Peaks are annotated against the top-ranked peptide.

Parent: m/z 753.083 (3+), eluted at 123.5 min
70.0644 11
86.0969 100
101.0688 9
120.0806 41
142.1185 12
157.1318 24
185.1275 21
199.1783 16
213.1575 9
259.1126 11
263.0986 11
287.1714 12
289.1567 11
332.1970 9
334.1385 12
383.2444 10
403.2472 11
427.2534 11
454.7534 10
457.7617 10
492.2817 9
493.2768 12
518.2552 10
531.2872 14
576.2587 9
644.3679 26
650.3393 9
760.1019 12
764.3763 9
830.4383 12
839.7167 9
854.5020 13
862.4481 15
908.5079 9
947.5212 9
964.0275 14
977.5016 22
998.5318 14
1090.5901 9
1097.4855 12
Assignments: 289.16 y2, 531.29 y4, 644.37 y5, 830.44 y7, 977.50 y8, 1090.59 y9, 185.13 b2, 332.20 b3, 854.50 b9, 157.13 a2, 334.14 internal FDA, 427.25 internal AILE, 70.06 imm P, 86.10 imm L/I, 120.08 imm F
Ranked matches:
1) AIFPAGLAILEAIFDALELNR (fairly high, 90%)
Modified residues: none
Formula: C106H169N25O29
Calculated mass: 2256.2518 Da
Matched intensity: 55%
Bonds covered: 9 of 20
Organism: Pseudomonas putida
Neutral mass: 2256.227 Da

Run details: Species of origin: Pseudomonas putida KT2440. The enzyme used for digestion was trypsin. Instrument for these spectra: 6550 iFunnel Q-TOF LC/MS.